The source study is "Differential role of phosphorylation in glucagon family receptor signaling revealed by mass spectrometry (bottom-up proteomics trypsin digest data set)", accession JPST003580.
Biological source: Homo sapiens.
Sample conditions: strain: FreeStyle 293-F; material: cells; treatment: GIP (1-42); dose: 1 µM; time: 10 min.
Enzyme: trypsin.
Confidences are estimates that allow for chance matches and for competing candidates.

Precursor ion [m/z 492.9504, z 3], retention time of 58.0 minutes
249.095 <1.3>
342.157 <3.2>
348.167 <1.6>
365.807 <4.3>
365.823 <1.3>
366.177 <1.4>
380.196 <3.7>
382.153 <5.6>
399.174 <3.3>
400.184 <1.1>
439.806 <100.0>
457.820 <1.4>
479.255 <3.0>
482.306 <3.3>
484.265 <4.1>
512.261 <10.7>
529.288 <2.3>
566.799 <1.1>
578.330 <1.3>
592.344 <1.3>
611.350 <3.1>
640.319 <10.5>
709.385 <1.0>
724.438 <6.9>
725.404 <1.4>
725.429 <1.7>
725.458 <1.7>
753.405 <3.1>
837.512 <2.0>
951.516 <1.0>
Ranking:
1. (+57.02)-HFGLQILEHVVK, probability 60%
2. H(+57.02)FGLQILEHVVK, probability 10%
Same sequence; the site is what is uncertain.
Precursor neutral mass: 1475.829 Da
Ion assignments (best match):
- y4, 482.306
- y5 +E, 611.350
- y6 +L, 724.438
- y7 +I, 837.512
- b2 +(+57.02)-HF, 342.157
- b3 +G, 399.174
- b4 +L, 512.261
- b5 +Q, 640.319
- b6 +I, 753.405
- b9 2+ +LEH, 566.799
- a4, 484.265
- a6, 725.404
- EHV-H2O internal, 348.167
- EHV internal, 366.177